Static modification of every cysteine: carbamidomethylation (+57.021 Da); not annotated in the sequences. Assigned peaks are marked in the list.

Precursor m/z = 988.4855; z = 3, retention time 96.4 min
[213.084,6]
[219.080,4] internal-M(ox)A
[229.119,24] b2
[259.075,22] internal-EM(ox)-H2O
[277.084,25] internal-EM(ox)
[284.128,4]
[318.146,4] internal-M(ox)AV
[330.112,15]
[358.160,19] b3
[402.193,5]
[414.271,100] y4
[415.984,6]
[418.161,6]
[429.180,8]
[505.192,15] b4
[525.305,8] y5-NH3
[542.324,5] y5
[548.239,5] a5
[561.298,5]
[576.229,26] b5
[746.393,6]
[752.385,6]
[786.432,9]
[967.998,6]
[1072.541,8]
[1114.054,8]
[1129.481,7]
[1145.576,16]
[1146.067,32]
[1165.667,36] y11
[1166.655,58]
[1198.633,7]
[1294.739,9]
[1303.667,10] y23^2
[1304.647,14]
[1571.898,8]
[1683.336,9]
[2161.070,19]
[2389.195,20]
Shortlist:
- DLEM(ox)AVENLSEM(ox)FEKPVQDLAQPGLK 0.90
Mods: oxidation on M4 and oxidation on M12; Calculated monoisotopic mass: 2962.4304 Da; Error: +1.4 ppm; Matched intensity: 50%; Bonds covered: 7 of 25; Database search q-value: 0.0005; Species: Sordaria macrospora

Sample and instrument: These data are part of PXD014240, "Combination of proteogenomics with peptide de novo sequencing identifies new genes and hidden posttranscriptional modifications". This one is from Sordaria macrospora. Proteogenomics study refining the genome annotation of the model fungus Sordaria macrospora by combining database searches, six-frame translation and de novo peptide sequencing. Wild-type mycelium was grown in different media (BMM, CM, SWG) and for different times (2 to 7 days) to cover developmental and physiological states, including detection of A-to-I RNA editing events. Sample details: strain: R19027 (wild type); genotype: wild type; genome: PRJNA391581; material: mycelium; time: 7 days; medium: BMM liquid medium; method: trypsin digestion, pH 8. The digestion used trypsin.